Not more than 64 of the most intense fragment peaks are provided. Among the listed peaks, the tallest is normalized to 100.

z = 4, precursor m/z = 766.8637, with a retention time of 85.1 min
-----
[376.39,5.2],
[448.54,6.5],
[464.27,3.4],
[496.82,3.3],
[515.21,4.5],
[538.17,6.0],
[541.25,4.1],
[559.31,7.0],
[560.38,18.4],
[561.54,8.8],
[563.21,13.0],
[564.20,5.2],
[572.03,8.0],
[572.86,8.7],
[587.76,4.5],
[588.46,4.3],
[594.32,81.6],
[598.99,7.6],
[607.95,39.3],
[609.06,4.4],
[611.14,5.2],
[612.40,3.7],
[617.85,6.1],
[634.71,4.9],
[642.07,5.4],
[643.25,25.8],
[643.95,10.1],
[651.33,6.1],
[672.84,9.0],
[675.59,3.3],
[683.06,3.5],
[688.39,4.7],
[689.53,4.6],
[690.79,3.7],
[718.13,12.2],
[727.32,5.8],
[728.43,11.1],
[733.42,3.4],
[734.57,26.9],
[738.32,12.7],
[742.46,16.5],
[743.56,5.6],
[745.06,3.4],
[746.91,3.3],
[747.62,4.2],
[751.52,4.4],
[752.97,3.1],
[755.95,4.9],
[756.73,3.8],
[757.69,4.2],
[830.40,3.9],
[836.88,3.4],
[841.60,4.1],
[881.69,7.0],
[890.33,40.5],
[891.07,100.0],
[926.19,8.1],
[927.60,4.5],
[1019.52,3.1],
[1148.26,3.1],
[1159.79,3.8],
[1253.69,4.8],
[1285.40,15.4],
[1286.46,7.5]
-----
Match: (+229.16)-EGDGS(+79.97)ATTDAAPATS(+79.97)PK(+229.16)AEEPSK(+229.16) (65%); else (+229.16)-EGDGSAT(+79.97)TDAAPATS(+79.97)PK(+229.16)AEEPSK(+229.16) (15%); else (+229.16)-EGDGSATT(+79.97)DAAPATS(+79.97)PK(+229.16)AEEPSK(+229.16) (10%)
Precursor neutral mass: 3063.426 Da
Identified fragments, taking the likeliest candidate: y1 at 376.39; y3 at 560.38; y3 M+1 at 561.54; y12^3 or b11-H3PO4^2 at 594.32; b10^2 at 607.95; b11^2 or b12-H3PO4^2 at 643.25; y8^2 at 672.84; b6-H3PO4 at 728.43; y18-H3PO4^3 or b5-NH3 at 738.32; parent-H3PO4^4 at 742.46; y12-H3PO4^2 at 841.60; y12^2 at 890.33; y13^2 at 926.19; b11 at 1285.40; b11 M+1 at 1286.46

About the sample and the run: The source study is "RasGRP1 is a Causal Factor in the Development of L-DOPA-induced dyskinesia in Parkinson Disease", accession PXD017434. The sample material stems from Mus musculus. Digest: trypsin. Spectra were recorded on Orbitrap Fusion using CID fragmentation. Fragment masses are of low resolution, good to about 0.5 m/z.